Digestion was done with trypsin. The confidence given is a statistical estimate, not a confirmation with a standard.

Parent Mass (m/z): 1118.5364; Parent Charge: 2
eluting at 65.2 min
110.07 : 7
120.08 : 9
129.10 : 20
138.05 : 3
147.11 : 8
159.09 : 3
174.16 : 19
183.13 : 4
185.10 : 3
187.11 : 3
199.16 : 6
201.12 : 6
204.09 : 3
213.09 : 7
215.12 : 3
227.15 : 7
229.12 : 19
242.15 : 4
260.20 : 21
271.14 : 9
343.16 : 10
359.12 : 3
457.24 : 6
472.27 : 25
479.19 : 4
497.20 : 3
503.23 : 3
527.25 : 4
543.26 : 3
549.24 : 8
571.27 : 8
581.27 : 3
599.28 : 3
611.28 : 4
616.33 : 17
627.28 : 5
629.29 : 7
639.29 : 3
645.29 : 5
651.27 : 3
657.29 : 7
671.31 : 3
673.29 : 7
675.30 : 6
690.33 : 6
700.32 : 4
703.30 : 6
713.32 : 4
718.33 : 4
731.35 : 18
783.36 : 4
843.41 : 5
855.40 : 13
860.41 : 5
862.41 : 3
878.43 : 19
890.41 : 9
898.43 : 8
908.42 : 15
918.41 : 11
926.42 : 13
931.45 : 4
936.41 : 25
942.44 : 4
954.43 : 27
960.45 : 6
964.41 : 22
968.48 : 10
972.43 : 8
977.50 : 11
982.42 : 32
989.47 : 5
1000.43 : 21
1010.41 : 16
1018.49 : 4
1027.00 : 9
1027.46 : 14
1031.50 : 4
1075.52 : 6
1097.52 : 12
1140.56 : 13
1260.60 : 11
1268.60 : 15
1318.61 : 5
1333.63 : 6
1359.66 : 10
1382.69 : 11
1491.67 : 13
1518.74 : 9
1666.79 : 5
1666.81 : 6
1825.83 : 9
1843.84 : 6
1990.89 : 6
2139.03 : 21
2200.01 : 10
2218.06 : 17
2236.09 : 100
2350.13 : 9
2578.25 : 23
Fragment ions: y1 +K 147.11, y2 +I 260.20, y4 +PD 472.27, y6 +GS 616.33, y11 1268.60, y13 +HL 1518.74, y19 2139.03, b6 571.27, b7 +F 718.33, b8 +H 855.40, b9 +L 968.48, b10 +E 1097.52, b11 +Y 1260.60, b12 +V 1359.66, b17^2 931.45, y1-H2O 129.10, y8-NH3 860.41, y17-NH3^2 989.47, b7-H2O 700.32, b17-H2O 1843.84, parent 2236.09, immonium H 110.07, immonium F 120.08
Candidate: PSGSLEFHLEYVFNGSPDIK
How sure: 90%
PTMs: none
Calculated mass: 2235.0848 Da
Observed mass: 2235.058 Da
Cleavage: one end was not made by the enzyme